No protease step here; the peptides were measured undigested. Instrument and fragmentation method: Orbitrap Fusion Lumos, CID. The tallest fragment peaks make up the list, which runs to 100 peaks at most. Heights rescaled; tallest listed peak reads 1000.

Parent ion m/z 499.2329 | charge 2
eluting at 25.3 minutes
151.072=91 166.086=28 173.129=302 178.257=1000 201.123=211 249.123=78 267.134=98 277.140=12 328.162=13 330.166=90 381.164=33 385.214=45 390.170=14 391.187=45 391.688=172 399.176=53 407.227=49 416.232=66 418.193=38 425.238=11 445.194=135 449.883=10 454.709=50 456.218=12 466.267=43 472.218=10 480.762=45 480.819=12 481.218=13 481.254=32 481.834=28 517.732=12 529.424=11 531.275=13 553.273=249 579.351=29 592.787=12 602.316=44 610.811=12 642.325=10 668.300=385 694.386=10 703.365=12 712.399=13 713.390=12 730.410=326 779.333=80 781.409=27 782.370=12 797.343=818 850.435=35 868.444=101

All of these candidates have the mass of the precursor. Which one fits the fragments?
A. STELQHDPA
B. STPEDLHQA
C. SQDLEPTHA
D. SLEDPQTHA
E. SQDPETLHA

Choose D, SLEDPQTHA.

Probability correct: 0.99
Marked peaks:
mz,ion
797.34,y7+
668.30,y6+
173.13,a2+
553.27,y5+
201.12,b2+
445.19,b4+
330.17,b3+
779.33,y7-H2O+
399.18,y7++
454.71,b8++
390.17,y7-H2O++
328.16,y3+
456.22,y4+
277.14,y5++
Looks chimeric with: KSSDIAKTF (2+, m/z 498.77): y1+ 166.09, y2+ 267.13, b4+ 418.19, y4+ 466.27, b5+ 531.28, y5+ 579.35, b6+ 602.32, b7+ 730.41, y7+ 781.41, y8+ 868.44